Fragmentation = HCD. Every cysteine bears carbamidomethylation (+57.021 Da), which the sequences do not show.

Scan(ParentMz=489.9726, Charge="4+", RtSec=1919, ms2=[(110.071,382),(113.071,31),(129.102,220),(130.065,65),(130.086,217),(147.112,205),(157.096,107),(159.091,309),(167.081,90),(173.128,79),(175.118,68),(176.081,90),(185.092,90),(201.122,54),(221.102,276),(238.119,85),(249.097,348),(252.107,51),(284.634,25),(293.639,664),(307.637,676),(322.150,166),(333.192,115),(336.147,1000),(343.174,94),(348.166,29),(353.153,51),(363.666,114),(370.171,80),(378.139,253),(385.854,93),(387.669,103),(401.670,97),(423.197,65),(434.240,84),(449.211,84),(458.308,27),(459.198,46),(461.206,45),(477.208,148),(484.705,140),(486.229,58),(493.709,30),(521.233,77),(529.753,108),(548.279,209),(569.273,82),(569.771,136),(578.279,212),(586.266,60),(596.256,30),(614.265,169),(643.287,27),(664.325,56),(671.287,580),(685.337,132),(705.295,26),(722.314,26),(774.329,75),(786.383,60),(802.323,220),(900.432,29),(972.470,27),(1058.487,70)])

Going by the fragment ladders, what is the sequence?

The precursor at m/z 489.9726 with charge 4+ has a neutral mass of 1955.861 Da.

For the y series, read from the C-terminus and start from water plus a proton (19.018):
y1 147.112: +128.094 = K
y2 333.192: +186.080 = W
y3 434.240: +101.048 = T
y4 548.279: +114.039 = N
y5 685.337: +137.058 = H
y6 786.383: +101.046 = T
y7 900.432: +114.049 = N
y9 1058.487: +158.055 = a gap that may be A + S, or G + T (this step gives no order)
MH+ minus the last y ion: 898.38 = residues not identified by this step

The b series is read from the N-terminus and starts from a proton (1.007):
b2 249.097: +248.090 = a gap that may be M(+15.99) + T (this step gives no order)
b3 378.139: +129.042 = E
b4 477.208: +99.069 = V
b5 614.265: +137.057 = H
b6 671.287: +57.022 = G
b7 802.323: +131.036 = M

Given the precursor mass, the b ion at 802.323 and the y ion at 1058.487 break bonds that are 97.07 apart: P

These singly charged ions give only part of the sequence: <248.090>EVHGMP<158.055>NTHNTWK.

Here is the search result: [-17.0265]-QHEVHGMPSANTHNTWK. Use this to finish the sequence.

Gap 248.090 -> [-17.0265]-QH (248.091)
Gap 158.055 -> SA (158.069)
Whole peptide: calculated 1955.870 Da, measured 1955.861.

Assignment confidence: confident, 99%
Fragment assignments: 110.07 (imm. H), 129.10 (y1-H2O), 130.09 (y1-NH3), 147.11 (y1), 157.10 (PS-CO internal), 159.09 (imm. W), 167.08 (PS-H2O internal), 185.09 (PS internal), 221.10 (a2), 249.10 (b2), 252.11 (HN internal), 307.64 (b5 2+), 333.19 (y2), 336.15 (b6 2+), 343.17 (y5 2+), 353.15 (b10 3+), 370.17 (PSAN internal), 378.14 (b3), 385.85 (y10 3+), 401.67 (b7 2+), 423.20 (EVHG internal), 434.24 (y3), 449.21 (a4), 459.20 (b4-H2O), 477.21 (b4), 484.71 (b9-H2O 2+), 486.23 (y8 2+), 493.71 (b9 2+), 521.23 (y9-NH3 2+), 529.75 (y9 2+), 548.28 (y4), 569.27 (y10-H2O 2+), 569.77 (y10-NH3 2+), 578.28 (y10 2+), 596.26 (b5-H2O), 614.27 (b5), 671.29 (b6), 685.34 (y5), 705.30 (b13 2+), 774.33 (a7), 786.38 (y6), 802.32 (b7), 900.43 (y7), 1058.49 (y9)